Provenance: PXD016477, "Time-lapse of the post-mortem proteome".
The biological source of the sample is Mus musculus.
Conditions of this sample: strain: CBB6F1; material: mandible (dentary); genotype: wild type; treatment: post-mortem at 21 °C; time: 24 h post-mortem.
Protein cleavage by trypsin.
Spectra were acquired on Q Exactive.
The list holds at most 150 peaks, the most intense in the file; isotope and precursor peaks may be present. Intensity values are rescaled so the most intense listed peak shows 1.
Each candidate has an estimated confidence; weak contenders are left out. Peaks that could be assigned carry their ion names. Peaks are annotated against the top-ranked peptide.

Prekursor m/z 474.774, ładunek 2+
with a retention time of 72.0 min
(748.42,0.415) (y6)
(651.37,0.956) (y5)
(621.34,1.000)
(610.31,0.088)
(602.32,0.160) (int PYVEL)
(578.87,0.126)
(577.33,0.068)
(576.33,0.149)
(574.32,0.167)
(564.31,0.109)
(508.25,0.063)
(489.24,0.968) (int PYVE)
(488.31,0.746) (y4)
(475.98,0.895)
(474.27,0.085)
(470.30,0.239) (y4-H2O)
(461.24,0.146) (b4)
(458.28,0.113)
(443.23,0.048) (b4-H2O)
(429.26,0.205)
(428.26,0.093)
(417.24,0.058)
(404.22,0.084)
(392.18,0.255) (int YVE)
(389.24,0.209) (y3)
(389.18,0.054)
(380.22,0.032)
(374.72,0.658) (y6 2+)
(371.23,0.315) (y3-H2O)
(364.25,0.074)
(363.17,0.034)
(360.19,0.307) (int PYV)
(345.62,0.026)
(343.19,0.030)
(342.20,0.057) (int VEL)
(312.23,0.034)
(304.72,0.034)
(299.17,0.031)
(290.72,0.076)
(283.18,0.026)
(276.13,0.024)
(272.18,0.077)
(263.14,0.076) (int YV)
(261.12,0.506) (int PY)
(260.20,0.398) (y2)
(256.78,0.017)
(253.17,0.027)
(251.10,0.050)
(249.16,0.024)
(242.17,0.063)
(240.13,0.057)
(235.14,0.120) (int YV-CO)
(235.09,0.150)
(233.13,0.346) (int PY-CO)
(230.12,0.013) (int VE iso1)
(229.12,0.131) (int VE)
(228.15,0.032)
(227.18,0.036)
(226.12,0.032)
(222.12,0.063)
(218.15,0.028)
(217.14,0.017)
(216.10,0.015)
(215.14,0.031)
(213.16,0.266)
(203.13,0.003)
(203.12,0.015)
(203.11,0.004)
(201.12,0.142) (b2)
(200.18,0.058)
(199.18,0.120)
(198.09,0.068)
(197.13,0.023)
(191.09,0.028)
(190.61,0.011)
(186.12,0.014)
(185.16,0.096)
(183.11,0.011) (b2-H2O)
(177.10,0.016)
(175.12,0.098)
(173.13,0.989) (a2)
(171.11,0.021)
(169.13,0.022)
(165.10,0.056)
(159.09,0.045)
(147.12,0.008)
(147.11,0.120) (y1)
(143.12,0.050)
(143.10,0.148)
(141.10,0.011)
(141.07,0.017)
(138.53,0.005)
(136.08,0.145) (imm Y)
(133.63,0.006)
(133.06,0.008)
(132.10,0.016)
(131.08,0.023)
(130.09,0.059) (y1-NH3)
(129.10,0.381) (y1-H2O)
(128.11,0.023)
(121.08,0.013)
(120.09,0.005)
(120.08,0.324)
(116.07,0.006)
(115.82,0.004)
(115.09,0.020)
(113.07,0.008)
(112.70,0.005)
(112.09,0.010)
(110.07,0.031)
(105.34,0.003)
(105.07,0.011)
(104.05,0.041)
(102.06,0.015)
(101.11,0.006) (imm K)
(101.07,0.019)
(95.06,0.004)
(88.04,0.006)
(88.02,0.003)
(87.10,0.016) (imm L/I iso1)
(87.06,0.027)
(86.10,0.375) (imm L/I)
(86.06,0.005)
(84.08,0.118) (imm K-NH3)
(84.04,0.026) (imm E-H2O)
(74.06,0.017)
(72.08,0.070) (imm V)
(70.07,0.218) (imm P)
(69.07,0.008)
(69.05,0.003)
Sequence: SIPYVELK [0.99]
Modified residues: none | Theoretical neutral mass: 947.5328 Da | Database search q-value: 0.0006 | Taxon: Mus musculus | Order taken from the database: S1-I2